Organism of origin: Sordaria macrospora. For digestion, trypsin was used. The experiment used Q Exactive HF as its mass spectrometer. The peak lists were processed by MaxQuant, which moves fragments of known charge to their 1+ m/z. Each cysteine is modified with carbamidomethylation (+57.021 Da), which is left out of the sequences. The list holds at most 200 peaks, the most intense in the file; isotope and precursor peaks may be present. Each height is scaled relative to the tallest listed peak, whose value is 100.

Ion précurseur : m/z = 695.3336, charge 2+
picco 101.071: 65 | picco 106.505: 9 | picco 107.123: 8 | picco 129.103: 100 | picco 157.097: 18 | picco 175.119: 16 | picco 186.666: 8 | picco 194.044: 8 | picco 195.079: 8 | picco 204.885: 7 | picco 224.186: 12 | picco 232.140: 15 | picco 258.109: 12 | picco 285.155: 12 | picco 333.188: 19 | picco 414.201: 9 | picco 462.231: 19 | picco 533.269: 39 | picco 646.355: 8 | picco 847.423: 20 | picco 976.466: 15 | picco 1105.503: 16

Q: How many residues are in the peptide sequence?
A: Length: 13 residues.

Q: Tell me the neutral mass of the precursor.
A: Applying (m/z − 1.00728) × 2 yields 1388.653 Da.

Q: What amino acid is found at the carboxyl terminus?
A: Arginine, i.e. R.

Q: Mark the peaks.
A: 175.119 = y1; 232.140 = y2; 333.188 = y3; 462.231 = y4; 533.269 = y5; 646.355 = y6; 847.423 = y8; 976.466 = y9; 1105.503 = y10; 157.097 = b2; 285.155 = b3; 414.201 = b4; 129.103 = a2; 258.109 = int(QE); 101.071 = immonium Q

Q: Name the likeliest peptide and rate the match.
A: GVQEESNLAETGR
How sure: very high

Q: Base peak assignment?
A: m/z 129.103 is due to a2, that is, the first 2 residues (GV), charge 1+, minus CO.

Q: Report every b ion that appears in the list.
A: b2, b3 and b4.

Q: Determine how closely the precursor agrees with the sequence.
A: Compared with the calculated m/z (695.3339), the error amounts to -0.4 ppm.

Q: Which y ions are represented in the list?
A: y1, y2, y3, y4, y5, y6, y8, y9 and y10.